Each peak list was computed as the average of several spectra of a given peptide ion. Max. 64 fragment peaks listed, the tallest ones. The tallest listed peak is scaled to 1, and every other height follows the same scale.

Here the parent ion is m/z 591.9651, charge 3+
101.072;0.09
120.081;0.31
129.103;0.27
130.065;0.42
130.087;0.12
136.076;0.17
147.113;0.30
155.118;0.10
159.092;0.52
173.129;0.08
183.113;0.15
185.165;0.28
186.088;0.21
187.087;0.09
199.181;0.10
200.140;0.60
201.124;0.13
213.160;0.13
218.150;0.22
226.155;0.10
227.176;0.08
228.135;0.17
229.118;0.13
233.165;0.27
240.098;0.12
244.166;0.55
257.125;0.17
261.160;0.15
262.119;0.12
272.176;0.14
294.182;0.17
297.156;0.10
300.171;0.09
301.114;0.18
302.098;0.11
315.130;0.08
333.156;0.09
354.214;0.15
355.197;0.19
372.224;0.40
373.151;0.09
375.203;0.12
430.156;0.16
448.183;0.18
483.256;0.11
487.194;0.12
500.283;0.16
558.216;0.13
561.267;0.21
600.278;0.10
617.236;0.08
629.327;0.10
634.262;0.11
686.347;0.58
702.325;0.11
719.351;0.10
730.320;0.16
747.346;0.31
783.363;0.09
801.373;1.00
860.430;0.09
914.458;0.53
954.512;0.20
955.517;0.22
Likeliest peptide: IFNADWIIDGEQQPK [firm, 99%]
Modifications: none; Calculated mass: 1772.8733 Da; Explained intensity: 71%; Cleavages seen: 12 of 14; Residues the ladder does not order: I1-F2, A4-D5
Peak assignments:
147.113	y1
244.166	y2
372.224	y3
500.283	y4
629.327	y5
686.347	y6
801.373	y7
914.458	y8
261.160	b2
375.203	b3
561.267	b5
747.346	b6
860.430	b7
129.103	y1-H2O
130.087	y1-NH3
226.155	y2-H2O
354.214	y3-H2O
355.197	y3-NH3
483.256	y4-NH3
783.363	y7-H2O
730.320	b6-NH3
233.165	a2
719.351	a6
186.088	internal NA
199.181	internal II-CO
201.124	internal ID-CO
227.176	internal II
229.118	internal ID
257.125	internal QQ
262.119	internal FN
272.176	internal WI-CO
300.171	internal WI
301.114	internal NAD
302.098	internal DGE
315.130	internal GEQ
333.156	internal FNA
373.151	internal ADW
430.156	internal DGEQ
448.183	internal FNAD
487.194	internal NADW
101.072	immonium Q
120.081	immonium F
159.092	immonium W

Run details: Source organism: Escherichia coli. Precursor fragmentation: HCD.